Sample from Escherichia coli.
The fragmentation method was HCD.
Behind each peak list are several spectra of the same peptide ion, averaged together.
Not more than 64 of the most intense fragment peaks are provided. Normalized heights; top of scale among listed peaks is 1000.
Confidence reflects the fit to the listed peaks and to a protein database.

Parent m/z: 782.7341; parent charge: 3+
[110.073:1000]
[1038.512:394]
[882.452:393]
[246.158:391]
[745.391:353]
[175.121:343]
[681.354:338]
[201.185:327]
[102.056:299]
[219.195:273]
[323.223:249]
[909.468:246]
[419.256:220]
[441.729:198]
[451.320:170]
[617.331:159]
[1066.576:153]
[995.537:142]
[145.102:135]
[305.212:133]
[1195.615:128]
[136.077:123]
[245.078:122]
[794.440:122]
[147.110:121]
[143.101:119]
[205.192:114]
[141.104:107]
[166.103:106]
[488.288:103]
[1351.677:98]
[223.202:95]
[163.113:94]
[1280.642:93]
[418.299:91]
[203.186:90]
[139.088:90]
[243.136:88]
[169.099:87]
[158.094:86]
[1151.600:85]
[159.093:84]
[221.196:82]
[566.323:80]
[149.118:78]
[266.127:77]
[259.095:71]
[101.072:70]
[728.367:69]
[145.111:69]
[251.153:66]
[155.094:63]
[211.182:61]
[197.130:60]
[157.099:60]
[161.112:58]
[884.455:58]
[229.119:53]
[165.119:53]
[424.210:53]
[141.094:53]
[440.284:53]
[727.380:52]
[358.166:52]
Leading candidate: (itraq8)-NFDIDELEALHQELEAR - 0.99
Theoretical neutral mass: 2345.1806 Da | Bond coverage: 15 of 16 | From protein: Chromosome partition protein MukB (mukB, P22523) | Residues whose order the peaks leave open: L14-E15
Matched peaks:
175.121	y(1)
246.158	y(2)
488.288	y(4)
617.331	y(5)
745.391	y(6)
882.452	y(7)
441.729	y(7)^2+
995.537	y(8)
1066.576	y(9)
1195.615	y(10)
419.256	b(1)
566.323	b(2)
681.354	b(3)
794.440	b(4)
909.468	b(5)
1038.512	b(6)
1151.600	b(7)
1280.642	b(8)
1351.677	b(9)
158.094	y(1)-NH3
727.380	y(6)-H2O
728.367	y(6)-NH3
229.119	int. DI
243.136	int. EL
245.078	int. DE
251.153	int. LH
266.127	int. HQ
358.166	int. IDE
101.072	imm. Q
102.056	imm. E
110.073	imm. H
305.212	cleaved tag